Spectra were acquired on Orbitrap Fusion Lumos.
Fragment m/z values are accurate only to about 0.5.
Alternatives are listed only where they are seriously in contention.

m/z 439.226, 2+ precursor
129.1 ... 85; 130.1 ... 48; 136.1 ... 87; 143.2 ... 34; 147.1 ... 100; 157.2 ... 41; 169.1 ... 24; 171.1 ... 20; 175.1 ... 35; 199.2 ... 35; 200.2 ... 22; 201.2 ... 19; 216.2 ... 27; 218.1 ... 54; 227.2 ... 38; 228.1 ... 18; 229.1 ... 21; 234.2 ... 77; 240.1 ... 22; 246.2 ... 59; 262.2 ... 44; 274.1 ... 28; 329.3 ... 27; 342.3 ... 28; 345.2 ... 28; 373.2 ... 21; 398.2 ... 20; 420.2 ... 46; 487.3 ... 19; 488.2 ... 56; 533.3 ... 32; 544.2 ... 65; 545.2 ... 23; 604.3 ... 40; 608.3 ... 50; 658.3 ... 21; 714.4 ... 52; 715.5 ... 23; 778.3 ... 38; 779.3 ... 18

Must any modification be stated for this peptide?
Yes, specifically oxidation on M6.

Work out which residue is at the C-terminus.
Lysine, symbol K.

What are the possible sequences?
VGLGGM(ox)EAK, probability 99%

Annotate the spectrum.
y1	147.1
a2	129.1
y2	218.1
y6	608.3
b2	157.2
y8	778.3
y8 iso1	779.3

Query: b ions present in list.
b2.